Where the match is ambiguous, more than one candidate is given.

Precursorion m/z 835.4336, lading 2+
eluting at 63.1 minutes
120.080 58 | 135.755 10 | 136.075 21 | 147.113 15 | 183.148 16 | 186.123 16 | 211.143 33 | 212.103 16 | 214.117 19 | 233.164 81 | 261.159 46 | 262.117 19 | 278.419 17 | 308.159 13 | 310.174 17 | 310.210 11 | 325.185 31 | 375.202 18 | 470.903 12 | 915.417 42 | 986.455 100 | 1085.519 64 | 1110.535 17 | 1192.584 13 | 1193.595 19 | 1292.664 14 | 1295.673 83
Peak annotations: y1+ +K at 147.113, y2+ +Y at 310.174, y7+ at 915.417, y8+ +A at 986.455, y9+ +V at 1085.519, b2+ +LF at 261.159, b3+ +N at 375.202, a2+ at 233.164, internal PL-CO at 183.148, internal PL at 211.143, internal NP at 212.103, internal FN at 262.117, internal PLV at 310.210, internal NPL at 325.185, imm F at 120.080, imm Y at 136.075
Putative peptide: LFNPLVASQNFEYK (confidence 0.99)
Cleavages seen: 7 of 13
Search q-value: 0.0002
Precursor neutral mass: 1668.853 Da

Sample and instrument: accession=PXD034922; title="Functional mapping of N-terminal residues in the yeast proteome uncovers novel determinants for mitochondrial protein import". Source organism: Saccharomyces cerevisiae. Experimental condition: strain: BY4741; material: cells; genotype: MAK3-protein A tagged; treatment: bait Mak3p (NatC); extract: IgG affinity purification of translating ribosomes (sel-TRAP). The proteins had been digested by trypsin. Note that the data were acquired on Q Exactive with HCD fragmentation.